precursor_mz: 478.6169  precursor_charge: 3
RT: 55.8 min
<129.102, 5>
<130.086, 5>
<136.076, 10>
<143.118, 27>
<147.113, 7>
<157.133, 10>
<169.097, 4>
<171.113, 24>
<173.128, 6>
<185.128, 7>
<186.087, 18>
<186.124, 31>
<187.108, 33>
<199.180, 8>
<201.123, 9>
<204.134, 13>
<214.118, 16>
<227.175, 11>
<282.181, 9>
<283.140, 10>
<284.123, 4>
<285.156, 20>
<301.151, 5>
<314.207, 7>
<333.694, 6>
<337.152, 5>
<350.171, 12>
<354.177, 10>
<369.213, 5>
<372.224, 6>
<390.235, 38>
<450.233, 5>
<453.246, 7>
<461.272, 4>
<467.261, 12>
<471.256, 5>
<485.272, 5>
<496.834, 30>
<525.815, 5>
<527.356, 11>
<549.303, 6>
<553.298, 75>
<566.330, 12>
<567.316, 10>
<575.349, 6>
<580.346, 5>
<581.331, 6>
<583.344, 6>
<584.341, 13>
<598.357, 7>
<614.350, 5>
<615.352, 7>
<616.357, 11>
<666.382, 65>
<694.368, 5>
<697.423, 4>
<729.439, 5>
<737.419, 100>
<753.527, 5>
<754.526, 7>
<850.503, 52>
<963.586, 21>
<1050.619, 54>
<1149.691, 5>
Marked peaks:
147.11	y1
204.13	y2
390.24	y3
553.30	y4
666.38	y5
333.69	y5++
737.42	y6
369.21	y6++
850.50	y7
963.59	y8
1050.62	y9
525.82	y9++
1149.69	y10
575.35	y10++
171.11	b2
285.16	b3
471.26	b5
584.34	b6
697.42	b7
129.10	y1-H2O
130.09	y1-NH3
186.12	y2-H2O
187.11	y2-NH3
372.22	y3-H2O
453.25	b5-H2O
566.33	b6-H2O
567.32	b6-NH3
143.12	a2
157.13	LA-CO internal
173.13	SL-CO internal
185.13	LA internal
186.09	AN internal
199.18	LL-CO internal
201.12	SL internal
214.12	NV internal
227.18	LL internal
283.14	NVS-H2O internal
301.15	NVS internal
314.21	SLL internal
350.17	YK(+58.01) internal
136.08	Imm-Y
Candidate peptides:
* VANVSLLALYK(+58.01)GK (prob. 75%)

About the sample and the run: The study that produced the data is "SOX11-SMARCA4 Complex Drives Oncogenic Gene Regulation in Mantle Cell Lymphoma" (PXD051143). Material from Homo sapiens was analysed. The sample: strain: JVM2; material: nuclear protein extract; genotype: BioID2 only (control); treatment: doxycycline 0.1 ug/mL and biotin 50 uM; time: 24 h; extract: streptavidin pull-down of biotinylated proteins. Enzyme: trypsin. The peptide ions were fragmented by HCD; the mass spectrometer was Orbitrap Fusion Lumos.